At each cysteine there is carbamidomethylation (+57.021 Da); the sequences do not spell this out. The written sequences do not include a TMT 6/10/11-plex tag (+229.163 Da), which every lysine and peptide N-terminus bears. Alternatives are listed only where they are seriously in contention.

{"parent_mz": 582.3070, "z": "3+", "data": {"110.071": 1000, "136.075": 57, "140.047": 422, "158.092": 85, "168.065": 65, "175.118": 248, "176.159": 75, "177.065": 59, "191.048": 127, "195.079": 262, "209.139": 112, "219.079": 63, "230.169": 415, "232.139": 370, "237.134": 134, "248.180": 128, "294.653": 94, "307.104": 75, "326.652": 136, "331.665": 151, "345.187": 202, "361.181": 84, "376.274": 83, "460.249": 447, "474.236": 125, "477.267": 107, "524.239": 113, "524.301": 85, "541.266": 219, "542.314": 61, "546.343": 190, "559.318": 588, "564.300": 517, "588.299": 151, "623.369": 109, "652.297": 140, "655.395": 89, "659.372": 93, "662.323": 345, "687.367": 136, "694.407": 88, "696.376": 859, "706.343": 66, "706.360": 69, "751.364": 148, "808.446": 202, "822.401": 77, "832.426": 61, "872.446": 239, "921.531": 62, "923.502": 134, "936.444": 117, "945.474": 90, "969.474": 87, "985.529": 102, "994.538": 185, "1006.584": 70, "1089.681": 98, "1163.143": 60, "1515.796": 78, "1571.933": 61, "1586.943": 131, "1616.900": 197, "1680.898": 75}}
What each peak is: 175.118 (y(1) +R), 232.139 (y(2) +G), 361.181 (y(3) +E), 460.249 (y(4) +V), 559.318 (y(5) +V), 696.376 (y(6) +H), 923.502 (y(8) +NI), 994.538 (y(9) +A), 524.239 (b(2) +M(ox)M(ox)), 652.297 (b(3) +Q), 751.364 (b(4) +V), 822.401 (b(5) +A), 936.444 (b(6) +N), 158.092 (y(1)-17), 588.299 (b(3)-64), 687.367 (b(4)-64), 872.446 (b(6)-64), 985.529 (b(7)-64), 209.139 (int HV-28), 237.134 (int HV), 110.071 (H immonium), 230.169 (whole tag)
Possible sequences:
1) M(ox)M(ox)QVANIHVVEGR, 0.99
Molecular formula: C70[13C]4H126N21[15N]O22S2 | Monoisotopic mass: 1743.8963 Da | Share of listed intensity explained: 52% | Bonds covered: 11 of 12 | Taxon: Nematostella vectensis | Precursor neutral mass: 1743.899 Da | Order not fixed by the main ion series: M1-M2

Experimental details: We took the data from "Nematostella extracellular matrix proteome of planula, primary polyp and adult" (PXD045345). Sample: Nematostella vectensis. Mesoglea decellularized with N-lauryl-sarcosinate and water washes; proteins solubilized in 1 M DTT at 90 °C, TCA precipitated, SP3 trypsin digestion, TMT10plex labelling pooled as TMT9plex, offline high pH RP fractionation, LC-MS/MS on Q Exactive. Experimental condition: material: decellularized mesoglea (extracellular matrix). Digestion of the proteins employed trypsin. Spectra were acquired on Q Exactive.